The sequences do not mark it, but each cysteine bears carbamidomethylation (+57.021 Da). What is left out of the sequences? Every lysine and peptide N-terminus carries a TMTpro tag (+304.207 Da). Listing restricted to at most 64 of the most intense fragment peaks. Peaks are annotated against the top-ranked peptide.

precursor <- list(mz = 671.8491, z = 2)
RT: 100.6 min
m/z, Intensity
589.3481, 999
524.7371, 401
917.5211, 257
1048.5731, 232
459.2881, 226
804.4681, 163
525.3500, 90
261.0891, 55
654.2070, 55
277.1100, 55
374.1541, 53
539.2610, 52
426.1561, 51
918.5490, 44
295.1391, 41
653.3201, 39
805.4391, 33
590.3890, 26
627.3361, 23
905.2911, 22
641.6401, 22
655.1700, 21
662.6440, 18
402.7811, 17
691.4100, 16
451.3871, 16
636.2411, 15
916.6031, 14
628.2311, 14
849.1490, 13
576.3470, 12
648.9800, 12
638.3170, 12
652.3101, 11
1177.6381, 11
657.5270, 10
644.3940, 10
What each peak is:
ion	m/z
y2 +EF	295.1391
y3 +M	426.1561
y4 +L	539.2610
b3 +GDV	576.3470
b5 +DI	804.4681
b6 +L	917.5211
b7 +M	1048.5731
b8 +E	1177.6381
y2-H2O	277.1100
Candidate sequences:
1. GDVDILMEF, probability 0.99
Mass error: +1.9 ppm
Explained intensity: 28%
Bonds covered: 5 of 8
Protein match: Cytochrome b-c1 complex subunit 2, mitochondrial (UQCRC2, P22695)
Taxon: Homo sapiens
Measured neutral mass: 1341.684 Da
Specificity: one end was not made by the enzyme

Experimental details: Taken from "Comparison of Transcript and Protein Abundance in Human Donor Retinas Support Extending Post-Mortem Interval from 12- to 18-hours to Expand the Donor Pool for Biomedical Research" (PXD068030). Species: Homo sapiens. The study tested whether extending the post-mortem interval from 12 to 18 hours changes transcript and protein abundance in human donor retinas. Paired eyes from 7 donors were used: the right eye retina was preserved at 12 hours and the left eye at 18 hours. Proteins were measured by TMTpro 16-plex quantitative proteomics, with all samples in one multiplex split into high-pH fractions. Experimental condition: material: retina (macular punch inferior to fovea); mixed in multiplex: post-mortem interval 12 h and 18 h, 7 donors; fraction: high pH fraction 20% acetonitrile. Digestion enzyme: trypsin. MS2 spectra: CID, acquired on Orbitrap Eclipse.